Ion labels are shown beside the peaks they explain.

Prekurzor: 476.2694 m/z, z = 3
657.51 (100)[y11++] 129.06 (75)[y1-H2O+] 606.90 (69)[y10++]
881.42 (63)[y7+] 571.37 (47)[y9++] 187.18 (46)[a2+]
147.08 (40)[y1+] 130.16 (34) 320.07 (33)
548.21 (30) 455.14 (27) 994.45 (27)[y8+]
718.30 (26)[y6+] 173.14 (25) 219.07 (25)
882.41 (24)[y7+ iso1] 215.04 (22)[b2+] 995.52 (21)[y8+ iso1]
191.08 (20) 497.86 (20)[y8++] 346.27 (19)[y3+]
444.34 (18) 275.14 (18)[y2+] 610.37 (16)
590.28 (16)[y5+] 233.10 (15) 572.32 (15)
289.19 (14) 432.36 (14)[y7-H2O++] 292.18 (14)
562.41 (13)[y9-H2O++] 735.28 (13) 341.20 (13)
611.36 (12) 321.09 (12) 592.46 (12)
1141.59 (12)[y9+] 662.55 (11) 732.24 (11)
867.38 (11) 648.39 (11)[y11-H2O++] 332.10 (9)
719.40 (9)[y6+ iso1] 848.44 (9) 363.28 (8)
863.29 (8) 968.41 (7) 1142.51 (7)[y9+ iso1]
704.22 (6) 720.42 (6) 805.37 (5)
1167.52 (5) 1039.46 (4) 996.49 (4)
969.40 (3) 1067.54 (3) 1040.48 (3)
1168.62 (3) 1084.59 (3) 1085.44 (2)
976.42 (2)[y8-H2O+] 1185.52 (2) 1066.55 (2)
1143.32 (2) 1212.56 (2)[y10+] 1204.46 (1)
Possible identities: {"ITAFIYKEDAKK": 0.99}
Chemical formula: C67H107N15O19; Backbone bonds with an ion: 10 of 11; Precursor neutral mass: 1425.786 Da; Order not shown by the fragments: E8-D9

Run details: The proteins had been digested by trypsin. Instrument and fragmentation method: Orbitrap Fusion, HCD. Fragment m/z values are accurate only to about 0.5.